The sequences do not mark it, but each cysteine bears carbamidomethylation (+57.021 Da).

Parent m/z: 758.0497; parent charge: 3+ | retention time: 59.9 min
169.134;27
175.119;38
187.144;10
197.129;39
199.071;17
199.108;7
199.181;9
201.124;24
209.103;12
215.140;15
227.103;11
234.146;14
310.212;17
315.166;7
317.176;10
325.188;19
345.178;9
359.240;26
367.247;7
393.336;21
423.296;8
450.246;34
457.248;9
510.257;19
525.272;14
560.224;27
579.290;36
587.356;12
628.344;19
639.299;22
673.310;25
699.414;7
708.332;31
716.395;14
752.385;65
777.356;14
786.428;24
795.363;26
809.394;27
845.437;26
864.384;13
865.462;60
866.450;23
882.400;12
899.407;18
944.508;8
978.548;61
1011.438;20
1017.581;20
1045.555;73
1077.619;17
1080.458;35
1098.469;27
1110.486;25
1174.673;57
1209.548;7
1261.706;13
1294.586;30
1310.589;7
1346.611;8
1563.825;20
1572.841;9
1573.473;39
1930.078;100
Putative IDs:
1. HAAGIEESSESPVLIIEFESK: 99%
Formula: C100H158N24O36 | Calculated monoisotopic mass: 2271.1271 Da | Precursor mass error: +0.1 ppm | Intensity explained: 48% | Bond coverage: 15 of 20 | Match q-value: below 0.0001 | Organism: Schistosoma mansoni | Measured neutral mass: 2271.127 Da
Annotated peaks: internal PV-CO 169.134, internal PV 197.129, b2 209.103, y2 234.146, internal PVL 310.212, y3-H2O 345.178, internal PVLI 423.296, b5 450.246, y4 510.257, b6 579.290, y5 639.299, b7 708.332, y6 752.385, b8-H2O 777.356, b8 795.363, b9-H2O 864.384, y7 865.462, b9 882.400, y8 978.548, b10 1011.438, y9 1077.619, b11-H2O 1080.458, b11 1098.469, y10 1174.673, y11 1261.706, b13 1294.586
Further peaks fit a co-eluting peptide: LTQPLRPPNPLTVEEIDALR, charge 3, m/z 758.09; its peaks: y1 175.119, b2 215.140, y3 359.240, y5 587.356, y6 716.395, y7 845.437, y8 944.508, b9 1017.581, y9 1045.555, y17 1930.078

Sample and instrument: The origin of the sample is Schistosoma mansoni. Conditions of this sample: material: esophageal fragment; time: adult, 45 days after mouse infection. The protein sample was treated with trypsin for digestion.